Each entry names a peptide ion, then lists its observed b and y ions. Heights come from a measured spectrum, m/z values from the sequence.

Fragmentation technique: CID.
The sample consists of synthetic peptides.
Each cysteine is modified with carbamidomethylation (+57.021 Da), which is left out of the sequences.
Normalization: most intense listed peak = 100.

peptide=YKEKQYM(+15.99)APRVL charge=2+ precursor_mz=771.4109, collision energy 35
292.1656 25 b2
387.2714 8 y3
421.2082 53 b3
433.2336 2 y7^2
484.3242 84 y4
494.2339 12 b7^2
497.2629 6 y8^2
549.3031 50 b4
555.3613 54 y5
561.3104 39 y9^2
625.8317 59 y10^2
656.3293 20 b10^2
677.3617 32 b5
689.8792 32 y11^2
702.3967 34 y6
705.8635 43 b11^2
840.4250 14 b6
865.4600 100 y7
987.4604 18 b7
993.5186 99 y8
1058.4976 55 b8
1121.6135 55 y9
1155.5503 3 b9
1250.6561 42 y10
1378.7511 1 y11

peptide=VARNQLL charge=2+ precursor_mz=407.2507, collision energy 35
132.1019 19 y1
171.1128 4 b2
221.1321 1 b4^2
245.1860 29 y2
285.1613 12 b5^2
322.1979 4 y5^2
341.7034 100 b6^2
357.7165 7 y6^2
373.2445 2 y3
441.2568 8 b4
487.2875 3 y4
569.3154 61 b5
643.3886 12 y5
682.3995 84 b6
714.4257 11 y6

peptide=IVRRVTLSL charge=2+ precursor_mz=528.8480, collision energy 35
213.1598 1 b2
219.1339 3 y2
263.1846 1 b4^2
332.2180 1 y3
363.2427 3 b6^2
369.2609 1 b3
419.7847 2 b7^2
422.7718 1 y7^2
433.2657 1 y4
463.3007 10 b8^2
472.3060 100 y8^2
624.4304 1 b5
688.4352 2 y6
725.4781 2 b6
838.5621 1 b7
844.5363 1 y7
925.5942 1 b8
943.6047 1 y8

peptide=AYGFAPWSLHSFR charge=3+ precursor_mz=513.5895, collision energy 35
175.1190 1 y1
205.1133 1 y3^2
235.1077 8 b2
273.6428 1 y4^2
292.1292 2 b3
322.1874 1 y2
330.1848 1 y5^2
373.7008 1 y6^2
409.2194 1 y3
439.1976 2 b4
466.7405 1 y7^2
515.2668 1 y8^2
546.2783 1 y4
550.7855 12 y9^2
565.7745 1 b10^2
607.2875 1 b6
609.2905 1 b11^2
624.3196 7 y10^2
652.8304 100 y11^2
659.3624 1 y5
734.3621 2 y12^2
746.3944 1 y6
793.3668 1 b7
880.3988 1 b8
932.4737 1 y7
993.4828 1 b9
1029.5265 1 y8
1100.5636 1 y9
1130.5417 1 b10

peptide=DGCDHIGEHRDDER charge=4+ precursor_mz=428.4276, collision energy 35
173.0557 4 b2
175.1190 3 y1
210.0979 1 y3^2
230.7770 2 y5^3
276.4633 7 y6^3
293.0897 1 b5^2
304.1616 8 y2
319.4775 1 y7^3
333.0863 4 b3
338.4847 7 y8^3
341.1313 1 b9^3
345.6619 2 y5^2
349.6318 2 b6^2
376.1794 9 y9^3
378.1425 1 b7^2
393.1649 2 b10^3
414.1914 22 y6^2
421.8657 17 y10^3
442.6638 2 b8^2
460.2080 100 y11^3
478.7127 4 y7^2
507.2234 30 y8^2
511.1932 1 b9^2
513.5515 75 y12^3
532.5587 36 y13^3
534.2155 1 y4
563.7654 9 y9^2
585.1722 4 b5
589.2438 1 b10^2
646.7573 1 b11^2
690.3165 1 y5
704.2708 1 b12^2
755.2777 1 b7
768.7921 1 b13^2
884.3203 1 b8

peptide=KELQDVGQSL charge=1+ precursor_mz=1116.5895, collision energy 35
347.1925 1 y3
371.2289 5 b3
404.2140 2 y4
499.2875 15 b4
503.2824 7 y5
614.3144 71 b5
618.3093 6 y6
713.3828 92 b6
746.3679 10 y7
770.4043 28 b7
859.4520 13 y8
898.4629 100 b8
985.4949 85 b9
988.4946 7 y9

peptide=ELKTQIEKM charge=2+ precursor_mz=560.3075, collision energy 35
243.1339 5 b2
278.1533 32 y2
357.2133 1 b6^2
371.2289 6 b3
375.1967 1 y6^2
407.1959 17 y3
439.2442 39 y7^2
472.2766 10 b4
485.7820 41 b8^2
495.7863 100 y8^2
520.2800 21 y4
600.3351 16 b5
648.3385 8 y5
713.4192 10 b6
749.3862 42 y6
842.4618 23 b7
877.4811 15 y7
970.5568 12 b8
990.5652 1 y8

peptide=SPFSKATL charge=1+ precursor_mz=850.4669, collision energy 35
304.1867 1 y3
332.1605 14 b3
419.1925 20 b4
432.2816 9 y4
519.3137 28 y5
547.2875 62 b5
618.3246 100 b6
666.3821 15 y6
719.3723 90 b7
763.4349 2 y7